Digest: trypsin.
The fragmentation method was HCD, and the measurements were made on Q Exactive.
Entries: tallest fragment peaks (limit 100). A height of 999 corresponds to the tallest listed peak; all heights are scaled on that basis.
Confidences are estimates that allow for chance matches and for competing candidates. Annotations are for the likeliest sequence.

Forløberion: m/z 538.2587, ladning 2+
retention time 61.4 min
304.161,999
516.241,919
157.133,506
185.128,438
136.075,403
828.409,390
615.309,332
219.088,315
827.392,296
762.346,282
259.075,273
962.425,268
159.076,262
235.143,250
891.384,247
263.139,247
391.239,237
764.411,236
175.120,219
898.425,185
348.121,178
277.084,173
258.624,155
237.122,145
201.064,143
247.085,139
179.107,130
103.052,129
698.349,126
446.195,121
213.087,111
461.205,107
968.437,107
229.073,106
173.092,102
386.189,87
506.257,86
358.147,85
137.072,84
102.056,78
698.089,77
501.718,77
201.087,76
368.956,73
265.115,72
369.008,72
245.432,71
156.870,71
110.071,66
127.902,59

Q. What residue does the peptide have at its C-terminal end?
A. Arginine, i.e. R.

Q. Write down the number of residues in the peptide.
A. The peptide has 9 residues.

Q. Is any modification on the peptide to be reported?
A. Yes. Modification entry: oxidation on M4.

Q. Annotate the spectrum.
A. 102.06: Imm-E, 157.13: a2, 173.09: internal-AE-CO, 175.12: y1, 185.13: b2, 201.09: internal-AE, 213.09: internal-PD, 258.62: y4^2+, 259.08: internal-EM[Oxidation]-H2O, 277.08: internal-EM[Oxidation], 304.16: y2, 348.12: internal-AEM[Oxidation], 446.20: y7^2+, 461.21: b4, 506.26: precursor-CH4SO^2+, 516.24: y4, 615.31: y5, 698.35: y6-CH4SO, 762.35: y6, 827.39: y7-CH4SO, 891.38: y7, 898.43: y8-CH4SO, 962.43: y8

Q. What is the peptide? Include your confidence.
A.
1. IAEM[Oxidation]VPDER, probability 99%